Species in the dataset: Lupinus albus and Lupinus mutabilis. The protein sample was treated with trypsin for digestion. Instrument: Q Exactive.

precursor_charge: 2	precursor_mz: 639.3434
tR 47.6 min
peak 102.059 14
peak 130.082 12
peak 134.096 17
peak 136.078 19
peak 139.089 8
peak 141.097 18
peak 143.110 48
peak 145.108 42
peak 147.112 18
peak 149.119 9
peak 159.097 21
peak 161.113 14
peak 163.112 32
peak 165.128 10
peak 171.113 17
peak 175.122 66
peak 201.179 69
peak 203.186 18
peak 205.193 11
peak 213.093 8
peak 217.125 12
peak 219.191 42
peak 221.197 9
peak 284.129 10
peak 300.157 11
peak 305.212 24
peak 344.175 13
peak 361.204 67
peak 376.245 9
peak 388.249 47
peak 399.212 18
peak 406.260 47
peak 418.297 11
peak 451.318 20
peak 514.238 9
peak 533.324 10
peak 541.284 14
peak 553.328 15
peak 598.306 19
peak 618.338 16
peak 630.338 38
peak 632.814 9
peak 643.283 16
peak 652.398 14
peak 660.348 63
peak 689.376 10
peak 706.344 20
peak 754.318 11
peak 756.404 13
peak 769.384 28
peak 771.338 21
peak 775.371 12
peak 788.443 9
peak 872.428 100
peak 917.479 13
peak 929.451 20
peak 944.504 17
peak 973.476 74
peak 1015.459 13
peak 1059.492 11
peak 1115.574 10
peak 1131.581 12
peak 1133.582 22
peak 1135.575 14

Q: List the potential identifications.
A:
1. (+304.21)-TPDAVEWR (near certain, 99%)

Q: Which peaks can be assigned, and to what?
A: y(1) = 175.122 | internal AVE = 300.157 | intact tag = 305.212 | y(2)-17 = 344.175 | y(2) = 361.204 | b(1) = 406.260 | b(3) = 618.338 | p-18^2 = 630.338 | y(5) = 660.348 | b(4) = 689.376 | y(6) = 775.371 | b(5) = 788.443 | y(7) = 872.428 | b(6) = 917.479

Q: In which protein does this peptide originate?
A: Putative HAD hydrolase, subfamily IA (Lalb_Chr20g0114311, A0A6A5NDG9, Lupinus albus), residues 222 to 229; number of other genes with the same peptide: 2.

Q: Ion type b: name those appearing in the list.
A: b1, b3, b4, b5 and b6.